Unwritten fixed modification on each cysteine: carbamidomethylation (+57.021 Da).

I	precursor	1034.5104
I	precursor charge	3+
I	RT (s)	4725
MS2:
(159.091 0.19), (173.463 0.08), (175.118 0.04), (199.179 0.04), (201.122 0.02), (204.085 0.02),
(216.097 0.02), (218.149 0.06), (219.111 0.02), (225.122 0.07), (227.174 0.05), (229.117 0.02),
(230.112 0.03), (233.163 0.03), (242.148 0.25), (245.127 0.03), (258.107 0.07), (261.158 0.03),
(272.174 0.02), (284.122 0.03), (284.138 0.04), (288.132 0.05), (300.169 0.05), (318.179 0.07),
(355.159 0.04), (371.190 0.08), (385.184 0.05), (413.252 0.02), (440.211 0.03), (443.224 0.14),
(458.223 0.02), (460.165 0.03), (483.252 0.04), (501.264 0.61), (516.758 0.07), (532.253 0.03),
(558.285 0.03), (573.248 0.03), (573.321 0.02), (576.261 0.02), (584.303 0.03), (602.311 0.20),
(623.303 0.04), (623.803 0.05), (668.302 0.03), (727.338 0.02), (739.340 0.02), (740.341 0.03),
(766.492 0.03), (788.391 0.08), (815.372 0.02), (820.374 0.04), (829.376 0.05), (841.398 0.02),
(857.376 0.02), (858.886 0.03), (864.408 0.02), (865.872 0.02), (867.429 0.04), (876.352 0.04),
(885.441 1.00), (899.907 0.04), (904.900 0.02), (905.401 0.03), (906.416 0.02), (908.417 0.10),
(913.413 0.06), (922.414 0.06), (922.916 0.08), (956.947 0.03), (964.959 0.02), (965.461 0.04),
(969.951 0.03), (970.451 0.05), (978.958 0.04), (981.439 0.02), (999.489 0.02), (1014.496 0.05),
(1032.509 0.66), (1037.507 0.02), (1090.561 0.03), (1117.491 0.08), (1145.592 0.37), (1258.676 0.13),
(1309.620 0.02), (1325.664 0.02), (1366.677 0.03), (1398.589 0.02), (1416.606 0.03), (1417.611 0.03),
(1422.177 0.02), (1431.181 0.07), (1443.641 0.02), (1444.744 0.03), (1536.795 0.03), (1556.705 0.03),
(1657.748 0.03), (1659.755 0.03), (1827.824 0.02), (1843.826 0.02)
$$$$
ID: IQESDMYLHPDLNTWLIFPWTPGEAK, very high
Mods: none
Elemental formula: C145H209N33O41S
Calculated mass: 3100.5004 Da
Mass error: +2.9 ppm
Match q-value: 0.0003
Identified fragments: y8 885.44; y9 1032.51; y5 501.26; y10 1145.59; b2 242.15; y6 602.31; immonium W 159.09; y8++ 443.22; y11 1258.68; y7 788.39; b3 371.19; b15++ 13C 922.92; b9 1117.49; y9++ 516.76; internal QE 258.11; b2-NH3 225.12; b15++ 922.41; b15-H2O++ 913.41; y2 218.15; b16-NH3++ 970.45; internal TW 288.13; y9-H2O 1014.50; b14++ 829.38; internal PWT 385.18; internal LI 227.17; internal WL 300.17; y5-H2O 483.25; internal PGEA 355.16; b16++ 978.96; internal LI-CO 199.18; y8-H2O 867.43; b14-H2O++ 820.37; internal PW 284.14; b14 1657.75; y12 1444.74; b16-H2O++ 969.95; internal PWTPGE 668.30; internal PGE 284.12; b13 1556.71; internal QESD 460.17; y6-H2O 584.30; internal IF-CO 233.16; internal FP 245.13; b5 573.25; b4-H2O 440.21; internal FPWT 532.25; internal QE-CO 230.11; internal IF 261.16; y24-NH3++ 1422.18; internal WL-CO 272.17; b4 458.22; internal PDLNTW 727.34; b15 1843.83; internal NT 216.10; internal WLI 413.25; y2-NH3 201.12; internal DL 229.12

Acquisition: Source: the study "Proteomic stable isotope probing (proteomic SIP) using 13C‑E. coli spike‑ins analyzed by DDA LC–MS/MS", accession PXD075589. Fecal and culture pellets lysed in SDS/DTT with sonication, TCA/acetone precipitation, urea resolubilisation, iodoacetamide alkylation, FASP trypsin digestion, desalting; spike-in mixes analysed by nanoLC-MS/MS (XSelect CSH C18) on Orbitrap Fusion in DDA mode. Sample details: organism: mouse gut microbiome with Escherichia coli spike-in; material: feces peptides spiked with E. coli peptides; treatment: 13C-labeled E. coli peptide spike-in; dose: 50 atom% 13C. Protease for the digest: trypsin. Fragmentation was carried out by HCD, with Orbitrap Fusion as the instrument.